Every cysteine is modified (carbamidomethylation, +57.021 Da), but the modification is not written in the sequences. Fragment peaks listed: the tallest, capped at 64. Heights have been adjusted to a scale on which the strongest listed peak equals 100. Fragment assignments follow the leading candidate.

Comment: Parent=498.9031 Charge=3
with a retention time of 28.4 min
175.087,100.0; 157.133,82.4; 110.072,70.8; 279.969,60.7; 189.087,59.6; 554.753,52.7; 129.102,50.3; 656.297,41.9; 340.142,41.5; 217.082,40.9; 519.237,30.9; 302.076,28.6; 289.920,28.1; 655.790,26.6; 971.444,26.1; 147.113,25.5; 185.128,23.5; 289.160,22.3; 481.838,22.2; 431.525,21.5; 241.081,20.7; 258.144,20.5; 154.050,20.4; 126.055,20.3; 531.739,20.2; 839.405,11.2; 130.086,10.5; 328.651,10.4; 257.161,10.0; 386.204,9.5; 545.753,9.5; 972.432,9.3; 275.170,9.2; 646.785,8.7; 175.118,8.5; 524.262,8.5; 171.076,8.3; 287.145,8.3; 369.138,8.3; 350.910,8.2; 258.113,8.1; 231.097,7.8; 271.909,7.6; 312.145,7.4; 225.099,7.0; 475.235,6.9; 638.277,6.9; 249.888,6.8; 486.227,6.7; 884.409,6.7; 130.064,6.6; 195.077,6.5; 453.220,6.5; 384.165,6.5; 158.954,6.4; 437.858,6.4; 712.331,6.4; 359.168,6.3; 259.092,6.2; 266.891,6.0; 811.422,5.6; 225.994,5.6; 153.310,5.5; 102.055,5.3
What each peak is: 147.113 -> y1 | 275.170 -> y2 | 519.237 -> y4 | 656.297 -> y5 | 328.651 -> y5^2 | 884.409 -> y7 | 971.444 -> y8 | 486.227 -> y8^2 | 554.753 -> y9^2 | 655.790 -> y10^2 | 712.331 -> y11^2 | 185.128 -> b2 | 524.262 -> b4 | 839.405 -> b7 | 129.102 -> y1-H2O | 130.086 -> y1-NH3 | 257.161 -> y2-H2O | 258.144 -> y2-NH3 | 386.204 -> y3-H2O | 545.753 -> y9-H2O^2 | 646.785 -> y10-H2O^2 | 157.133 -> a2 | 189.087 -> internal-SE-CO | 217.082 -> internal-SE | 225.099 -> internal-HS | 312.145 -> internal-W[+15.9949]H-CO | 340.142 -> internal-W[+15.9949]H | 453.220 -> internal-LW[+15.9949]H | 102.055 -> immonium E | 110.072 -> immonium H
Rank 1: ALW[+15.9949]HSEVHDEQK
Reliability: 90%
Theoretical neutral mass: 1493.6899 Da | Error: -1.6 ppm | Share of listed intensity explained: 58% | Bond coverage: 9 of 11 | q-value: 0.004 | Measured neutral mass: 1493.687 Da | Residues the ladder does not order: E6-V7, D9-E10

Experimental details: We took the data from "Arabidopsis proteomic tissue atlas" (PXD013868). Organism(s): Arabidopsis thaliana. Sample conditions: strain: Columbia-0; genotype: wild type. Proteolysis was carried out with trypsin. Data were collected with HCD fragmentation on Q Exactive HF.